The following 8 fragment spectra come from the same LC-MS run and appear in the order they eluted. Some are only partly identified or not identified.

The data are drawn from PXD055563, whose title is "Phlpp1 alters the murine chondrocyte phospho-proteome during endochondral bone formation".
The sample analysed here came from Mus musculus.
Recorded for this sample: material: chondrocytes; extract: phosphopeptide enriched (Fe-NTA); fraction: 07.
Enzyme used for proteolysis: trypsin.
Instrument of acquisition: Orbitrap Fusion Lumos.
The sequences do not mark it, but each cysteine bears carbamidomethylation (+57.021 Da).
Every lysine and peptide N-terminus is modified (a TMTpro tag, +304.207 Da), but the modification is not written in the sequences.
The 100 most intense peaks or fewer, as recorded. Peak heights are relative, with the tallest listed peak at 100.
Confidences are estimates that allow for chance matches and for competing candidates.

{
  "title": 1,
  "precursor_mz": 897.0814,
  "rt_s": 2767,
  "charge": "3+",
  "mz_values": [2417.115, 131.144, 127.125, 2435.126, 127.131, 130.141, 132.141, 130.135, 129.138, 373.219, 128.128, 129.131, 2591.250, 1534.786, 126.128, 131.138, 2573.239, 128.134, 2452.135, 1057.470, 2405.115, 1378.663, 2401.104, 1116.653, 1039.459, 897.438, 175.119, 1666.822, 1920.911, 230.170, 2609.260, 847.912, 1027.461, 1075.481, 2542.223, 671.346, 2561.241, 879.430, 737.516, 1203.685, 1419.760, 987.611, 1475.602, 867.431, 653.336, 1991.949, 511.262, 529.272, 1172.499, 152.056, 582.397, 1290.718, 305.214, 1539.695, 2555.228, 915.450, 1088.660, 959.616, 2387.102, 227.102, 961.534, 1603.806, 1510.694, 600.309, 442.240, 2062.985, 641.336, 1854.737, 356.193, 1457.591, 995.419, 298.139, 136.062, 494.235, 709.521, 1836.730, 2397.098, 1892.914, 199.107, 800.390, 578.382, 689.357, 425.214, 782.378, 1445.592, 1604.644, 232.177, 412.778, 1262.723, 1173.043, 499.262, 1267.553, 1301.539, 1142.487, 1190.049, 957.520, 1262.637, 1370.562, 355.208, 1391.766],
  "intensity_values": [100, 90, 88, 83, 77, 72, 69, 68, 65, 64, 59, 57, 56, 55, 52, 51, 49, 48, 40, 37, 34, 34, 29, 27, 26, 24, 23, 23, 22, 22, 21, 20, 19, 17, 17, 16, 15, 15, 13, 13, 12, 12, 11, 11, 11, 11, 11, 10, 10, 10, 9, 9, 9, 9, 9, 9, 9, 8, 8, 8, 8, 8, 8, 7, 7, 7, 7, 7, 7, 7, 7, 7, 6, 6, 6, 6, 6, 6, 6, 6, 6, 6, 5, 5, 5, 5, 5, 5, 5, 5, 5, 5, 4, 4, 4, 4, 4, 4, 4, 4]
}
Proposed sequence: KSYESSEDCPEAASS(+79.97)PTR
Assignment confidence: near certain, 98%
Modifications: phosphorylation on S15
Precursor neutral mass: 2688.222 Da
Fragment annotation: 126.13 (reporter ion); 127.13 (reporter ion); 127.13 (reporter ion); 128.13 (reporter ion); 128.13 (reporter ion); 129.13 (reporter ion); 129.14 (reporter ion); 130.14 (reporter ion); 130.14 (reporter ion); 131.14 (reporter ion); 131.14 (reporter ion); 132.14 (reporter ion); 175.12 (y1); 199.11 (int(PT)); 227.10 (int(PE)); 298.14 (int(PEA)); 305.21 (tag ion); 355.21 (y3-H2O); 356.19 (y3-NH3); 373.22 (y3); 412.78 (b2++); 442.24 (y4-H3PO4); 529.27 (y5-H3PO4); 600.31 (y6-H3PO4); 671.35 (y7-H3PO4); 709.52 (a1); 737.52 (b1); 800.39 (y8-H3PO4); 847.91 (b9++); 959.62 (a3); 987.61 (b3); 995.42 (y9); 1057.47 (y10-H3PO4); 1088.66 (a4); 1116.65 (b4); 1172.50 (y11-H3PO4); 1203.69 (b5); 1262.72 (a6); 1290.72 (b6); 1301.54 (y12-H3PO4); 1391.77 (a7); 1419.76 (b7); 1475.60 (y14-H3PO4); 1534.79 (b8); 1604.64 (y15-H3PO4); 1854.74 (y17-H3PO4); 1892.91 (a11); 1920.91 (b11); 1991.95 (b12); 2062.99 (b13)

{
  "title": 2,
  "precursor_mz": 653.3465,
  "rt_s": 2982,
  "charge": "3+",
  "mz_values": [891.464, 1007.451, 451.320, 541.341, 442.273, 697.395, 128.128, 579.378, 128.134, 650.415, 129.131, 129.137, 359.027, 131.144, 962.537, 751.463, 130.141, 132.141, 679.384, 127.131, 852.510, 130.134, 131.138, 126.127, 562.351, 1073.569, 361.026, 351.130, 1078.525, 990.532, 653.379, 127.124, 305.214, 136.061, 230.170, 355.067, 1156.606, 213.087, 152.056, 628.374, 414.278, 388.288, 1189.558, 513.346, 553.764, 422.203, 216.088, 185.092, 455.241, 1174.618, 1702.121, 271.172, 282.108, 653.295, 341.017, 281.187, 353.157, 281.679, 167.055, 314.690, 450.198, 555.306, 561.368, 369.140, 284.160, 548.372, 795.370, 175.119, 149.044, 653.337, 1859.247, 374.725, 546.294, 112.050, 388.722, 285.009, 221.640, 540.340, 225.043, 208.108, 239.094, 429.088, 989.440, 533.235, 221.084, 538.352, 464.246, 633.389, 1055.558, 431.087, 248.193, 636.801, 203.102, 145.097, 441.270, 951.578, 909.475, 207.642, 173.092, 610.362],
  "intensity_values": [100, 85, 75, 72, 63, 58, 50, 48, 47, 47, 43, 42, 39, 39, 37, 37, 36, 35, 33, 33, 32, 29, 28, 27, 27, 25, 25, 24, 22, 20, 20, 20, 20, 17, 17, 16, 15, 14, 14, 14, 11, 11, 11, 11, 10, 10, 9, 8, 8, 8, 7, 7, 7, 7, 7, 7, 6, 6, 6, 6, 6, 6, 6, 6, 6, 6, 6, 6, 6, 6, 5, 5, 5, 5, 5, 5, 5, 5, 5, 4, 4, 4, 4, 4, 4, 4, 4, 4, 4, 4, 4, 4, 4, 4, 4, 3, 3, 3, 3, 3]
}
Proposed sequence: HVSS(+79.97)PDVTTAQK
Assignment confidence: near certain, 99%
Modifications: phosphorylation on S4
Precursor neutral mass: 1957.018 Da
Fragment annotation: 126.13 (reporter ion); 127.12 (reporter ion); 127.13 (reporter ion); 128.13 (reporter ion); 128.13 (reporter ion); 129.13 (reporter ion); 129.14 (reporter ion); 130.13 (reporter ion); 130.14 (reporter ion); 131.14 (reporter ion); 131.14 (reporter ion); 132.14 (reporter ion); 145.10 (int(TA-CO)); 173.09 (int(TA)); 185.09 (int(PD-CO)); 203.10 (int(TT)); 213.09 (int(PD)); 221.64 (b1++); 271.17 (b2++); 281.68 (y2-NH3++); 305.21 (tag ion); 314.69 (b3++); 414.28 (a1); 442.27 (b1); 451.32 (y1); 455.24 (b6-H3PO4++); 513.35 (a2); 541.34 (b2); 553.76 (b7++); 561.37 (y2-H2O); 562.35 (y2-NH3); 579.38 (y2); 610.36 (b3-H2O); 628.37 (b3); 633.39 (y3-NH3); 650.42 (y3); 697.40 (b4-H3PO4); 751.46 (y4); 795.37 (b4); 852.51 (y5); 909.48 (b6-H3PO4); 951.58 (y6); 989.44 (b6-H2O); 1007.45 (b6); 1189.56 (b8-H2O)

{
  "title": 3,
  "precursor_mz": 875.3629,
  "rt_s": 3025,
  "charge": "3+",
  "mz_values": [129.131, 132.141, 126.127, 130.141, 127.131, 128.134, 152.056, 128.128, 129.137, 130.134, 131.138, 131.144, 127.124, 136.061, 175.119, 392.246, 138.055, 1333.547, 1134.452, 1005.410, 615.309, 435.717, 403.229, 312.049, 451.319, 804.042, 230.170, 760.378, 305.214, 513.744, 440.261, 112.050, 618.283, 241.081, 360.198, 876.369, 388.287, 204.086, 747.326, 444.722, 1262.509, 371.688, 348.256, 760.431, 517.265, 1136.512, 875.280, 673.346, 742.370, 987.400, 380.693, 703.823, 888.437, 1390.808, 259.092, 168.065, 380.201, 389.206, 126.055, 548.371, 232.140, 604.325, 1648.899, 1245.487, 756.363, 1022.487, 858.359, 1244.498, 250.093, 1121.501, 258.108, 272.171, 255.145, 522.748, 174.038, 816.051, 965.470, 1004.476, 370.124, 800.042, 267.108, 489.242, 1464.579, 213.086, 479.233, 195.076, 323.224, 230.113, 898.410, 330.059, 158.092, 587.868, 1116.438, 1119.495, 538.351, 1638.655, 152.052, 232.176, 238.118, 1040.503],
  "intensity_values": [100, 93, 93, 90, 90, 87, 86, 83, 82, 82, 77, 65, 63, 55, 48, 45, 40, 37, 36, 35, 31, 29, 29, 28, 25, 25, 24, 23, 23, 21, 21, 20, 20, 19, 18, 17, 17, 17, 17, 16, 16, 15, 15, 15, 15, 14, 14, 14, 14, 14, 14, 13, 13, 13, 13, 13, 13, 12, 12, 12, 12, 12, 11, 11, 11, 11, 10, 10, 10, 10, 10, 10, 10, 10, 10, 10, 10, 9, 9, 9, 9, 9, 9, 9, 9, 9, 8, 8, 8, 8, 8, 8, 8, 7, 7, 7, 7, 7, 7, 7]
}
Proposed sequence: SPDS(+79.97)SQSSMAQEEEEEEQGR
Assignment confidence: likely, 80%
Other possibilities: SPDSS(+79.97)QSSMAQEEEEEEQGR (long shot, 20%)
Precursor neutral mass: 2623.067 Da
Fragment annotation (best match): 126.13 (reporter ion); 127.12 (reporter ion); 127.13 (reporter ion); 128.13 (reporter ion); 128.13 (reporter ion); 129.13 (reporter ion); 129.14 (reporter ion); 130.13 (reporter ion); 130.14 (reporter ion); 131.14 (reporter ion); 131.14 (reporter ion); 132.14 (reporter ion); 158.09 (y1-NH3); 175.12 (y1); 232.14 (y2); 305.21 (tag ion); 360.20 (y3); 392.25 (b1); 489.24 (y4); 604.33 (b3); 618.28 (y5); 673.35 (b4-H3PO4); 747.33 (y6); 760.38 (b5-H3PO4); 858.36 (b5); 888.44 (b6-H3PO4); 987.40 (y8-H2O); 1005.41 (y8); 1116.44 (y9-H2O); 1134.45 (y9); 1244.50 (y10-H2O); 1245.49 (y10-NH3); 1262.51 (y10); 1333.55 (y11); 1464.58 (y12); 1638.66 (y14)

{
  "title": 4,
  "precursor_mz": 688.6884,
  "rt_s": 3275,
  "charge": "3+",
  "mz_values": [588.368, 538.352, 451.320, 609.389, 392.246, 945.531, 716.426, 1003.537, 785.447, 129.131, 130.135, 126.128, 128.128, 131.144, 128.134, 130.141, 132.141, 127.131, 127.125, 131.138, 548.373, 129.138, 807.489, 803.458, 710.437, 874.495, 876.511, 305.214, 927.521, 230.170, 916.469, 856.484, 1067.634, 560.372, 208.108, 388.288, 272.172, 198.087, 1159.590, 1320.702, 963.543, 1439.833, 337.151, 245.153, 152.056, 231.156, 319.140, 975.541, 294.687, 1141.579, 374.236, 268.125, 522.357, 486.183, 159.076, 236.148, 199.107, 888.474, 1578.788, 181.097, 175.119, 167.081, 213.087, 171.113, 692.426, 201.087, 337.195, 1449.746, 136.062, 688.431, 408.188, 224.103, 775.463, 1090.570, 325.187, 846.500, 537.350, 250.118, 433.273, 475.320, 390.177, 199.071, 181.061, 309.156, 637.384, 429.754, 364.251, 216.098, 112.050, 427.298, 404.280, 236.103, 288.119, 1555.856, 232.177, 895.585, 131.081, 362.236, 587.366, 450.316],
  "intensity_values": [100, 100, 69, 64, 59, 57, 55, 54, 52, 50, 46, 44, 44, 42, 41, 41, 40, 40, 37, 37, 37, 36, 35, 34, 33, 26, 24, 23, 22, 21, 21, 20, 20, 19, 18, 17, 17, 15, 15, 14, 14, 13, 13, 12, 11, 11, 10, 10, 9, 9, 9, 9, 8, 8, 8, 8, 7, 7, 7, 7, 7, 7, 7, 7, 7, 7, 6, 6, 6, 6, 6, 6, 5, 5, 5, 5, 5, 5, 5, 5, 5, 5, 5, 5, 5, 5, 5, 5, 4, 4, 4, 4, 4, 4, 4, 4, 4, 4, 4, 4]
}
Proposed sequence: SPVQSAESS(+79.97)PTASK
Assignment confidence: near certain, 99%
Modifications: phosphorylation on S9
Precursor neutral mass: 2063.043 Da
Fragment annotation: 126.13 (reporter ion); 127.13 (reporter ion); 127.13 (reporter ion); 128.13 (reporter ion); 128.13 (reporter ion); 129.13 (reporter ion); 129.14 (reporter ion); 130.14 (reporter ion); 130.14 (reporter ion); 131.08 (int(SA-CO)); 131.14 (reporter ion); 131.14 (reporter ion); 132.14 (reporter ion); 159.08 (int(SA)); 171.11 (int(PT-CO)); 181.10 (int(PT-H2O)); 198.09 (int(QS-H2O)); 199.11 (int(PT)); 201.09 (int(AE)); 216.10 (int(QS)); 288.12 (int(SAE)); 305.21 (tag ion); 325.19 (int(PVQ)); 364.25 (a1); 392.25 (b1); 451.32 (y1); 538.35 (y2); 560.37 (a3); 588.37 (b3); 609.39 (y3); 688.43 (a4); 692.43 (y4-H2O); 710.44 (y4); 716.43 (b4); 775.46 (a5); 785.45 (b5-H2O); 803.46 (b5); 807.49 (y5); 846.50 (a6); 856.48 (b6-H2O); 874.50 (b6); 876.51 (y6-H3PO4); 963.54 (y7-H3PO4); 975.54 (a7); 1003.54 (b7); 1090.57 (b8); 1159.59 (b9-H3PO4)

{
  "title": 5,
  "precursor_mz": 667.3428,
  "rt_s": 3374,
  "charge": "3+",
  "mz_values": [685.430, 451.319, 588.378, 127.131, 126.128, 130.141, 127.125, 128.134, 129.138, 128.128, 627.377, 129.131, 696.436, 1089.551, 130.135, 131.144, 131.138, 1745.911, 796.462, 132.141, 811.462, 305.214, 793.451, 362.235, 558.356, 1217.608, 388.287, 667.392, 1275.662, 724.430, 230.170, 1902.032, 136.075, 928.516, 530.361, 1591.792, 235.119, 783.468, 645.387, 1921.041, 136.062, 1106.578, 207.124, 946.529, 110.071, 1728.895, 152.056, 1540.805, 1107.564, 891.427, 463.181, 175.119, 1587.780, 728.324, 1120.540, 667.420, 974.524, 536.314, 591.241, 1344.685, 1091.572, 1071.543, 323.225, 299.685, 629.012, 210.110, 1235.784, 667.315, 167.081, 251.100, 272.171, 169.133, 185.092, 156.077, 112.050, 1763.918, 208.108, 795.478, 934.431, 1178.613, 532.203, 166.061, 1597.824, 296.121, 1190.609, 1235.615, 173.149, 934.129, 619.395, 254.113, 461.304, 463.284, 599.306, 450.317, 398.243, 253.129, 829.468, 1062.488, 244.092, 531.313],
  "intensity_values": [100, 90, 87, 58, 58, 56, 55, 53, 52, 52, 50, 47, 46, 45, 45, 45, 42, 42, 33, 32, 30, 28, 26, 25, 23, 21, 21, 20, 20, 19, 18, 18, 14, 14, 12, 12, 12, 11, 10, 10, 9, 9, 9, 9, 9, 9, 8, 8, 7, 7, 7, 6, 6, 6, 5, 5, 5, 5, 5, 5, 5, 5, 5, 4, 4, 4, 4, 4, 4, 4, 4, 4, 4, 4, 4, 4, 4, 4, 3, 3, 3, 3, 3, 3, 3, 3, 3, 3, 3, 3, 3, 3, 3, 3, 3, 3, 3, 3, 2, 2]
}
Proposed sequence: GPVS(+79.97)PSYDQPHK
Assignment confidence: near certain, 99%
Modifications: phosphorylation on S4
Precursor neutral mass: 1999.007 Da
Fragment annotation: 110.07 (immonium H); 126.13 (reporter ion); 127.13 (reporter ion); 127.13 (reporter ion); 128.13 (reporter ion); 128.13 (reporter ion); 129.13 (reporter ion); 129.14 (reporter ion); 130.14 (reporter ion); 130.14 (reporter ion); 131.14 (reporter ion); 131.14 (reporter ion); 132.14 (reporter ion); 136.08 (immonium Y); 167.08 (int(PS-H2O)); 185.09 (int(PS)); 207.12 (int(PH-CO)); 235.12 (int(PH)); 244.09 (int(DQ)); 251.10 (int(SY)); 305.21 (tag ion); 362.24 (b1); 451.32 (y1); 463.18 (int(PSYD)); 530.36 (a3); 558.36 (b3); 588.38 (y2); 591.24 (int(PSYDQ)); 627.38 (b4-H3PO4); 667.42 (y3-H2O); 685.43 (y3); 724.43 (b5-H3PO4); 795.48 (y4-H2O); 796.46 (y4-NH3); 811.46 (b6-H3PO4); 891.43 (b6-H2O); 928.52 (y5); 974.52 (b7-H3PO4); 1089.55 (b8-H3PO4); 1091.57 (y6); 1178.61 (y7); 1217.61 (b9-H3PO4); 1275.66 (y8); 1344.69 (y9-H3PO4); 1540.81 (y11-H3PO4)

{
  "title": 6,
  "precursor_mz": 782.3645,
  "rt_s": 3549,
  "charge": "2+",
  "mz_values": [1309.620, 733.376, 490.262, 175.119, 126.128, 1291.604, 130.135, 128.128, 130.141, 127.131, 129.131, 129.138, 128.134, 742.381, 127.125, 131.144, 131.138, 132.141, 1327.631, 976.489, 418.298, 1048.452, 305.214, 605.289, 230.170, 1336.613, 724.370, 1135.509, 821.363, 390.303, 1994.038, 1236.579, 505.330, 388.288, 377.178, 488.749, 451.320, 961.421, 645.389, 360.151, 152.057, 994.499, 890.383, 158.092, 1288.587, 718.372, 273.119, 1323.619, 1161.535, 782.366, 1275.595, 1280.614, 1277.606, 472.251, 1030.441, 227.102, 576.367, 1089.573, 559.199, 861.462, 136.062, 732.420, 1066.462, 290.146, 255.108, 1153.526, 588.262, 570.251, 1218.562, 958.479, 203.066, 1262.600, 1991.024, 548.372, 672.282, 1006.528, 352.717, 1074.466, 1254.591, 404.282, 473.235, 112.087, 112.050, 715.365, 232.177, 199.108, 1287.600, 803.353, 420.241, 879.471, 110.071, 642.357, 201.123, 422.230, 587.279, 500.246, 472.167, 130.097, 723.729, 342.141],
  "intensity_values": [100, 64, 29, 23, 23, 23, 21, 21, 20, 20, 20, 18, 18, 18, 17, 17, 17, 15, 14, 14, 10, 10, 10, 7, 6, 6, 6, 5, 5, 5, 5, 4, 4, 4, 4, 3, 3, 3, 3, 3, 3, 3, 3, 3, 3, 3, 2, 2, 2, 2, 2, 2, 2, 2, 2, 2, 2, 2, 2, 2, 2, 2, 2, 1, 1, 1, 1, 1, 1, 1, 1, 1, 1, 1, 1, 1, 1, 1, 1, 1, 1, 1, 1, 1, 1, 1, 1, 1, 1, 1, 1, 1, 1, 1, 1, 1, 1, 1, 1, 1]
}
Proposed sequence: LSAS(+79.97)SEDISDR
Assignment confidence: near certain, 98%
Modifications: phosphorylation on S4
Precursor neutral mass: 1562.714 Da
Fragment annotation: 112.09 (immonium R-NH3); 126.13 (reporter ion); 127.13 (reporter ion); 127.13 (reporter ion); 128.13 (reporter ion); 128.13 (reporter ion); 129.13 (reporter ion); 129.14 (reporter ion); 130.14 (reporter ion); 130.14 (reporter ion); 131.14 (reporter ion); 131.14 (reporter ion); 132.14 (reporter ion); 158.09 (y1-NH3); 175.12 (y1); 201.12 (int(IS)); 203.07 (int(SD)); 273.12 (y2-NH3); 290.15 (y2); 305.21 (tag ion); 360.15 (y3-NH3); 377.18 (y3); 390.30 (a1); 418.30 (b1); 472.25 (y4-H2O); 473.24 (y4-NH3); 490.26 (y4); 505.33 (b2); 548.37 (a3); 576.37 (b3); 587.28 (y5-H2O); 588.26 (y5-NH3); 605.29 (y5); 645.39 (b4-H3PO4); 732.42 (b5-H3PO4); 733.38 (parent-H3PO4++); 782.37 (parent++); 803.35 (y7-H2O); 821.36 (y7); 861.46 (b6-H3PO4); 890.38 (y8-H3PO4); 961.42 (y9-H3PO4); 976.49 (b7-H3PO4); 1048.45 (y10-H3PO4); 1074.47 (b7); 1089.57 (b8-H3PO4)

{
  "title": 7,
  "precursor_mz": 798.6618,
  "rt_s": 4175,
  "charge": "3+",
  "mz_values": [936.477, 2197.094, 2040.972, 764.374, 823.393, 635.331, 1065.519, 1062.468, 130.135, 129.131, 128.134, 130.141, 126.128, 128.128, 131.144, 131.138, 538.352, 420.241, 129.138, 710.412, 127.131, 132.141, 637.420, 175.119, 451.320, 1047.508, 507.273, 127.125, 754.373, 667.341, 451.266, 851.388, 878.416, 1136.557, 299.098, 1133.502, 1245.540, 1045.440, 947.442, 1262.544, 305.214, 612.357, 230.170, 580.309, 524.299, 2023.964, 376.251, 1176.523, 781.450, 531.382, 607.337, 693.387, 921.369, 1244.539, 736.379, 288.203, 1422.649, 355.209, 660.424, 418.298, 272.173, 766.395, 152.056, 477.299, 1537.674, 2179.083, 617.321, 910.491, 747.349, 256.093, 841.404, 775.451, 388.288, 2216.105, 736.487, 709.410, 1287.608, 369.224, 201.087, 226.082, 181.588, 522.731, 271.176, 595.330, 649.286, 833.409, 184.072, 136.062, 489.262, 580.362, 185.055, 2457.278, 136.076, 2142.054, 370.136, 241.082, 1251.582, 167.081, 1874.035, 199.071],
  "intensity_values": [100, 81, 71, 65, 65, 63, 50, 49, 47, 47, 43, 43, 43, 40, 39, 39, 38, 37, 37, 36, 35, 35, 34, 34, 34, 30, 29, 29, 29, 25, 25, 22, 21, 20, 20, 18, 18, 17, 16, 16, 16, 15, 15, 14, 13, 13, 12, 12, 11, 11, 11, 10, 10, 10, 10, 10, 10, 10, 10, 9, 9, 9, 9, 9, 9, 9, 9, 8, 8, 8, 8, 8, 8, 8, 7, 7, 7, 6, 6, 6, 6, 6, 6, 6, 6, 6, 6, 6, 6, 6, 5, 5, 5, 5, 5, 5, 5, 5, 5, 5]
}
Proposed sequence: DSQENS(+79.97)DAELS(+79.97)SSEYIR
Assignment confidence: near certain, 98%
Modifications: phosphorylation on S6 and phosphorylation on S11
Precursor neutral mass: 2392.964 Da
Fragment annotation: 126.13 (reporter ion); 127.13 (reporter ion); 127.13 (reporter ion); 128.13 (reporter ion); 128.13 (reporter ion); 129.13 (reporter ion); 129.14 (reporter ion); 130.14 (reporter ion); 130.14 (reporter ion); 131.14 (reporter ion); 131.14 (reporter ion); 132.14 (reporter ion); 136.08 (immonium Y); 175.12 (y1); 201.09 (int(AE)); 271.18 (y2-NH3); 288.20 (y2); 305.21 (tag ion); 420.24 (b1); 451.27 (y3); 489.26 (b2-H2O); 507.27 (b2); 580.31 (y4); 607.34 (a3); 617.32 (b3-H2O); 635.33 (b3); 667.34 (y5); 736.38 (a4); 747.35 (b4-NH3); 754.37 (y6); 764.37 (b4); 823.39 (y7-H3PO4); 878.42 (b5); 921.37 (y7); 936.48 (y8-H3PO4); 947.44 (b6-H3PO4); 1062.47 (b7-H3PO4); 1065.52 (y9-H3PO4); 1133.50 (b8-H3PO4); 1136.56 (y10-H3PO4); 1251.58 (y11-H3PO4); 1262.54 (b9-H3PO4)

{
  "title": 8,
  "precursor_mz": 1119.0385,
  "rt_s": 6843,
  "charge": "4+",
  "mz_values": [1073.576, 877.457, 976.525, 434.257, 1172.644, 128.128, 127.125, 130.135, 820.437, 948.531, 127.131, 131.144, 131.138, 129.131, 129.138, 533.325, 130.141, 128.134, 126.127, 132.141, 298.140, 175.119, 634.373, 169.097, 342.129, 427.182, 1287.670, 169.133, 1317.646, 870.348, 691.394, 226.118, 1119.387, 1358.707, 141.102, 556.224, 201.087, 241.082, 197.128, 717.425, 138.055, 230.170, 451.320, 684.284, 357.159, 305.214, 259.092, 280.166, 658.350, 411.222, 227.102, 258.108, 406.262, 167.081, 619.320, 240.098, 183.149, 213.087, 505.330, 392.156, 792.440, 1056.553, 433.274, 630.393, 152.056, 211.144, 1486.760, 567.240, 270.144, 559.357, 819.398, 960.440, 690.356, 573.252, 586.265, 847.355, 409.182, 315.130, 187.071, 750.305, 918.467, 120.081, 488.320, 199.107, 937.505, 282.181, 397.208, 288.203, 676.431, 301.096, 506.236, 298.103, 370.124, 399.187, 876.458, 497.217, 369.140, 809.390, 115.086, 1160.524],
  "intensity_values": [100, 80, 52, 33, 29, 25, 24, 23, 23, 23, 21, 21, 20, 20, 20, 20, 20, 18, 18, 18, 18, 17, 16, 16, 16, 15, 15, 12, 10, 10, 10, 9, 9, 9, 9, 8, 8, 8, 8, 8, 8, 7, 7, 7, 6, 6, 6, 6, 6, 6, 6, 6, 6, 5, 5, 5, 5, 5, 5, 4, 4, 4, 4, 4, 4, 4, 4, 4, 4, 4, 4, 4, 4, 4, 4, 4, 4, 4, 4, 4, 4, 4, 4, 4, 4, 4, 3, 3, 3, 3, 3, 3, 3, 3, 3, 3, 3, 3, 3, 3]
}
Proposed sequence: EVTGEGVPEDPQGGS(+79.97)PLAEVVPAEEEQADVPVCSAASLLR
Assignment confidence: very likely, 90%
Modifications: phosphorylation on S15
Precursor neutral mass: 4472.125 Da
Fragment annotation: 126.13 (reporter ion); 127.13 (reporter ion); 127.13 (reporter ion); 128.13 (reporter ion); 128.13 (reporter ion); 129.13 (reporter ion); 129.14 (reporter ion); 130.14 (reporter ion); 130.14 (reporter ion); 131.14 (reporter ion); 131.14 (reporter ion); 132.14 (reporter ion); 141.10 (int(PA-CO)); 169.10 (int(PA)); 169.13 (int(VP-CO)); 175.12 (y1); 183.15 (int(PL-CO)); 187.07 (int(GE)); 197.13 (int(VP)); 199.11 (int(PE-CO)); 201.09 (int(AE)); 211.14 (int(PL)); 213.09 (int(DP)); 226.12 (int(PQ)); 227.10 (int(PE)); 240.10 (int(EQ-H2O)); 241.08 (int(EE-H2O)); 258.11 (int(EQ)); 259.09 (int(EE)); 282.18 (int(PLA)); 288.20 (y2); 298.14 (int(PAE)); 305.21 (tag ion); 315.13 (int(QAD)); 342.13 (int(PED)); 357.16 (int(PVC)); 397.21 (int(VPAE)); 406.26 (a1); 411.22 (int(PLAE)); 427.18 (int(PAEE)); 434.26 (b1); 488.32 (y4); 505.33 (a2); 533.33 (b2); 556.22 (int(PAEEE)); 559.36 (y5); 567.24 (int(PEDPQ)); 586.27 (int(PVCSAA)); 630.39 (y6); 634.37 (b3); 684.28 (int(PAEEEQ)); 691.39 (b4); 717.43 (y7); 792.44 (a5); 820.44 (b5); 877.46 (b6); 948.53 (a7); 976.53 (b7); 1056.55 (y10-NH3); 1073.58 (b8); 1172.64 (y11); 1287.67 (y12); 1317.65 (b10); 1358.71 (y13); 1486.76 (y14)